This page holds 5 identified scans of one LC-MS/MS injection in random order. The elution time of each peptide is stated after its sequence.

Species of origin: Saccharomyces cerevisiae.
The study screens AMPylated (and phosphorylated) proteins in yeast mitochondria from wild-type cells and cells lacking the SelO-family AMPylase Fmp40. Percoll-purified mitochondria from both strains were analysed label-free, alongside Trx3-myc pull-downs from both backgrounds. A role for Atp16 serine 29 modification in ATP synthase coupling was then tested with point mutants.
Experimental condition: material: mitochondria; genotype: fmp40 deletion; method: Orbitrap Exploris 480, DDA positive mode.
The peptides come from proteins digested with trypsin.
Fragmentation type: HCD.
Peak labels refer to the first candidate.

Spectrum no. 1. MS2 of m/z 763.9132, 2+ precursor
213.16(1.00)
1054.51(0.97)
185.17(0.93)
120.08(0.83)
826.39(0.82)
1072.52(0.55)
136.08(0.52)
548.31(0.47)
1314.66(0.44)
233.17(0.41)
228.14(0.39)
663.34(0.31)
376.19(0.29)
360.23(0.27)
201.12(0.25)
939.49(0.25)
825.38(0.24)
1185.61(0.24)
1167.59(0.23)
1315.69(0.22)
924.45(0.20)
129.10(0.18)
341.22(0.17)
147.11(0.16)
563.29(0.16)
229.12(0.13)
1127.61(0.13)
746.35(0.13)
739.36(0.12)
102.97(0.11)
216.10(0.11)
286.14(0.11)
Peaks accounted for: 147.11 [y1+] | 548.31 [y6+] | 663.34 [y7+] | 826.39 [y8+] | 939.49 [y9+] | 1054.51 [y10+] | 1167.59 [y11+] | 1314.66 [y12+] | 213.16 [b2+] | 360.23 [b3+] | 129.10 [y1-H2O+] | 185.17 [a2+] | 201.12 [int(ID-CO)] | 229.12 [int(ID)] | 376.19 [int(FID)] | 120.08 [Imm-F] | 136.08 [Imm-Y]
ID: IVFIDLYN[Deamidated]GSSGLK
Match probability: 99%
Not ruled out: none in contention
tR = 72.7 min

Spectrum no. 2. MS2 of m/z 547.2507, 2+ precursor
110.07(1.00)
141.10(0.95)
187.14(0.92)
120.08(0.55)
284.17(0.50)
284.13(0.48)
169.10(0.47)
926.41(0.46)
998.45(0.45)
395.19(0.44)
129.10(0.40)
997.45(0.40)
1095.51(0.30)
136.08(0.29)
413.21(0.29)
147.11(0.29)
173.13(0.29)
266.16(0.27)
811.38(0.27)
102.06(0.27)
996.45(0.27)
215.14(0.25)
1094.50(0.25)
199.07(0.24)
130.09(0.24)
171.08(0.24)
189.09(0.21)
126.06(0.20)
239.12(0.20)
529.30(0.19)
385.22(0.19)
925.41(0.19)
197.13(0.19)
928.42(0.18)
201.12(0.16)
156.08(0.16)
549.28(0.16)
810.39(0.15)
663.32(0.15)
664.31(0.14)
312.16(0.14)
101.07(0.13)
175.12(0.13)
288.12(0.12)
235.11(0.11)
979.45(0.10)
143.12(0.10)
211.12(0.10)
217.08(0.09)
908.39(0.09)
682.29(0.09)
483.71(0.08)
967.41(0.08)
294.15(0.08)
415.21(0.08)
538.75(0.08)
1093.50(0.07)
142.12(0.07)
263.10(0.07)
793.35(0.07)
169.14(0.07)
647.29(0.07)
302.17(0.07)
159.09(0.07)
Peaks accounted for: 147.11 [y1+] | 284.17 [y2+] | 385.22 [y3+] | 663.32 [y5+] | 810.39 [y6+] | 925.41 [y7+] | 996.45 [y8+] | 169.10 [b2+] | 284.13 [b3+] | 129.10 [y1-H2O+] | 130.09 [y1-NH3+] | 266.16 [y2-H2O+] | 141.10 [a2+] | 1093.50 [prec+] | 110.07 [Imm-H] | 120.08 [Imm-F] | 136.08 [Imm-Y]
ID: PADFDYTHK
Match probability: 99%
Not ruled out: none in contention
tR = 48.0 min

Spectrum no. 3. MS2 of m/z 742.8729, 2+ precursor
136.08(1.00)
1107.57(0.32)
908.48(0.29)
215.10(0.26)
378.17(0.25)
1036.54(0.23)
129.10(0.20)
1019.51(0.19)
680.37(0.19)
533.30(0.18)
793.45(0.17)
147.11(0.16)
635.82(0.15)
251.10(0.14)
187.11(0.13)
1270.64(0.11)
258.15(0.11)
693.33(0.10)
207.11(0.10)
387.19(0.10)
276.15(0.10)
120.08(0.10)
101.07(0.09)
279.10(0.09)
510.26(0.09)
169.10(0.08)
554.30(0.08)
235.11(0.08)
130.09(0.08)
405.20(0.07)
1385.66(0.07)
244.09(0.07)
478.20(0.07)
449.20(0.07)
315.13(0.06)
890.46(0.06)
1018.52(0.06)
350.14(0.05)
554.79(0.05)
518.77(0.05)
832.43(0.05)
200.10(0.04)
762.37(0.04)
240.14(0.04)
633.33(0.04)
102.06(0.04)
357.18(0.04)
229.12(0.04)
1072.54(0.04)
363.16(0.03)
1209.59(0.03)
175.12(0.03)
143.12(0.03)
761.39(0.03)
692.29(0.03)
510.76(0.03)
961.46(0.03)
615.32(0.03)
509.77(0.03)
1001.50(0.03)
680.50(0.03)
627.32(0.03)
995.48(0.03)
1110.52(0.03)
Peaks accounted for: 147.11 [y1+] | 276.15 [y2+] | 405.20 [y3+] | 533.30 [y4+] | 680.37 [y5+] | 793.45 [y6+] | 908.48 [y7+] | 1036.54 [y8+] | 518.77 [y8++] | 1107.57 [y9+] | 554.30 [y9++] | 1270.64 [y10+] | 635.82 [y10++] | 1385.66 [y11+] | 693.33 [y11++] | 215.10 [b2+] | 378.17 [b3+] | 449.20 [b4+] | 692.29 [b6+] | 1209.59 [b10+] | 129.10 [y1-H2O+] | 130.09 [y1-NH3+] | 258.15 [y2-H2O+] | 387.19 [y3-H2O+] | 1018.52 [y8-H2O+] | 1019.51 [y8-NH3+] | 509.77 [y8-H2O++] | 510.26 [y8-NH3++] | 187.11 [a2+] | 200.10 [int(AQ)] | 207.11 [int(YA-CO)] | 229.12 [int(DL)] | 235.11 [int(YA)] | 244.09 [int(QD)] | 251.10 [int(DY-CO)] | 279.10 [int(DY)] | 315.13 [int(AQD)] | 350.14 [int(DYA)] | 357.18 [int(QDL)] | 478.20 [int(DYAQ)] | 101.07 [Imm-Q] | 102.06 [Imm-E] | 120.08 [Imm-F] | 136.08 [Imm-Y]
ID: VDYAQDLFKEEK
Match probability: 99%
Not ruled out: none in contention
tR = 62.8 min

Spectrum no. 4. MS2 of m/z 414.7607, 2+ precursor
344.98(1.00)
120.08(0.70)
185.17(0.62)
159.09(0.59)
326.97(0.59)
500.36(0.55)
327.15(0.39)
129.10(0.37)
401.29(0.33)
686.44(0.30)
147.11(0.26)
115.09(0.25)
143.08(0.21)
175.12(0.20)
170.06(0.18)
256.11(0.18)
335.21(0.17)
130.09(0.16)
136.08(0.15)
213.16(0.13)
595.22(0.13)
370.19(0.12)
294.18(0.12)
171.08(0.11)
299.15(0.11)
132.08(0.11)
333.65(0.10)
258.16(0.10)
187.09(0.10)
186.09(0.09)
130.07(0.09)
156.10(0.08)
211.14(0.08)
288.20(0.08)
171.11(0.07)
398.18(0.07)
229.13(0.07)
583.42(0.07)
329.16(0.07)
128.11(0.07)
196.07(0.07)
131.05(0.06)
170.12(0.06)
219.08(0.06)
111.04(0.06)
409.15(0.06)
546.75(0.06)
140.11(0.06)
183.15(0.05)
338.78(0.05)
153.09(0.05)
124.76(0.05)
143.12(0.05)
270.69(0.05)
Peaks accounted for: 175.12 [y1+] | 288.20 [y2+] | 401.29 [y3+] | 500.36 [y4+] | 686.44 [y5+] | 143.08 [b2+] | 329.16 [b3+] | 335.21 [y5-NH3++] | 115.09 [a2+] | 159.09 [Imm-W]
ID: AAWVILR
Match probability: 95%
Not ruled out: none in contention
tR = 55.3 min

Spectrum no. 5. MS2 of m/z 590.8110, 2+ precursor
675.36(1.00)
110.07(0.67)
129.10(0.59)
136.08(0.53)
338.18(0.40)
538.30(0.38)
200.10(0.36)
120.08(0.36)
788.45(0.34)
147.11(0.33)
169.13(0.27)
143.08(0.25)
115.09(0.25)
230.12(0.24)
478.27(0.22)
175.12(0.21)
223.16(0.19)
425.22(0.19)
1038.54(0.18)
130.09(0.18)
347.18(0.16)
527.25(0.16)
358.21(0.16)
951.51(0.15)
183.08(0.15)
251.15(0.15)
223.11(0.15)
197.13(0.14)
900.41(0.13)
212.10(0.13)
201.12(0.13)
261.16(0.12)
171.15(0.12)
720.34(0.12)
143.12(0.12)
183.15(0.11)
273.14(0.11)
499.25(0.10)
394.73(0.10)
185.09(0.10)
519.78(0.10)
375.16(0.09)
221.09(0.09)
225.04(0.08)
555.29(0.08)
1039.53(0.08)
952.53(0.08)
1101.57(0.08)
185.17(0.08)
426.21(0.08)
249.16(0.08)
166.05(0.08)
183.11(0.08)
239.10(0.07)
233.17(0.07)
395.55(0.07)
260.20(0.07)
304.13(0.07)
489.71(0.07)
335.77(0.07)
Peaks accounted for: 175.12 [y1+] | 338.18 [y2+] | 425.22 [y3+] | 538.30 [y4+] | 675.36 [y5+] | 788.45 [y6+] | 394.73 [y6++] | 951.51 [y7+] | 1038.54 [y8+] | 555.29 [y9++] | 143.08 [b2+] | 230.12 [b3+] | 212.10 [b3-H2O+] | 375.16 [b4-H2O+] | 115.09 [a2+] | 183.11 [int(LS-H2O)] | 201.12 [int(LS)] | 223.16 [int(IH-CO)] | 251.15 [int(IH)] | 110.07 [Imm-H] | 136.08 [Imm-Y]
ID: AASYIHLSYR
Match probability: 99%
Not ruled out: none in contention
tR = 30.9 min